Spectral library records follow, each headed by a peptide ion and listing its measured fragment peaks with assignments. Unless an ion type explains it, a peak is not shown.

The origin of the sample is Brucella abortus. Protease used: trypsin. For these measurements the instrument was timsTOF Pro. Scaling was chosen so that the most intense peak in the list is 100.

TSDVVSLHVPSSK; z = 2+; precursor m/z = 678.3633
234.146	8	y2
286.102	12	b3-H2O
304.117	8	b3
375.185	17	a4
385.170	7	b4-H2O
403.181	14	b4
418.229	53	y4
502.251	7	b5
571.275	6	b6-H2O
584.323	10	y11++
627.841	6	y12++
654.358	16	y6
669.356	4	parent-H2O++
684.359	6	b7-H2O
767.440	9	y7
839.427	12	b8
854.474	38	y8
938.498	10	b9
953.544	19	y9
1052.615	9	y10
1167.633	5	y11
1254.675	14	y12
1355.716	100	parent
How sure: 99%

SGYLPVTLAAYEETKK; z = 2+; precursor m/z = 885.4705
275.208	2	y2
298.177	3	PVT internal
308.124	48	b3
393.216	11	a4
411.259	2	LPVT internal
421.209	14	b4
505.302	4	y4
518.262	6	b5
617.328	7	b6
634.340	7	y5
666.369	1	y12-H2O++
700.370	3	b7-H2O
718.375	7	b7
797.406	5	y6
813.449	2	y14++
831.467	3	b8
868.444	6	y7
902.492	2	b9
939.480	18	y8
1052.575	17	y9
1153.608	6	y10
1252.686	3	y11
1349.731	100	y12
1462.820	15	y13
1769.933	59	parent
How sure: 99%